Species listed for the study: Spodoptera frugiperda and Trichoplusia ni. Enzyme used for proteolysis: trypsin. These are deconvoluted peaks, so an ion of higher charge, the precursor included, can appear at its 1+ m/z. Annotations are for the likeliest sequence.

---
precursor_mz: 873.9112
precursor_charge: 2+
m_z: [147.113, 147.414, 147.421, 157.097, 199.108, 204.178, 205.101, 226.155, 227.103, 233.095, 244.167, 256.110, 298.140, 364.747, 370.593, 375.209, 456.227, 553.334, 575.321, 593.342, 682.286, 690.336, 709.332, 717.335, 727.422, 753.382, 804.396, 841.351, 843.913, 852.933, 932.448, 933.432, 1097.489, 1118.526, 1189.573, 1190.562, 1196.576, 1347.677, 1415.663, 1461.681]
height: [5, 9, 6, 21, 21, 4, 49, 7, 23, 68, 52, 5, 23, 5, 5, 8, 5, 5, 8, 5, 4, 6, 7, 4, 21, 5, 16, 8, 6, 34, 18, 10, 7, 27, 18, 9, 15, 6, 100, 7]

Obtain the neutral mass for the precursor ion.
(m/z − 1.00728) × 2 = 1745.808 Da.

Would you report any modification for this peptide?
No, none to report.

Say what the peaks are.
147.113 (y1) | 244.167 (y2) | 375.209 (y3) | 575.321 (y5) | 690.336 (y6) | 804.396 (y7) | 932.448 (y8) | 1118.526 (y9) | 1189.573 (y10) | 1415.663 (y12) | 233.095 (b2) | 226.155 (y2-H2O) | 205.101 (a2) | 199.108 (PE-CO internal) | 227.103 (PE internal) | 298.140 (PEA internal)

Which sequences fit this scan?
TMVPEAWQNDVTMPK
Reliability: 0.99

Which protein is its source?
glutamate synthase (NADH) (LOC118262156, A0A9R0EEA1, Spodoptera frugiperda), residues 314 to 328 (not unique: other genes encoding it, 2).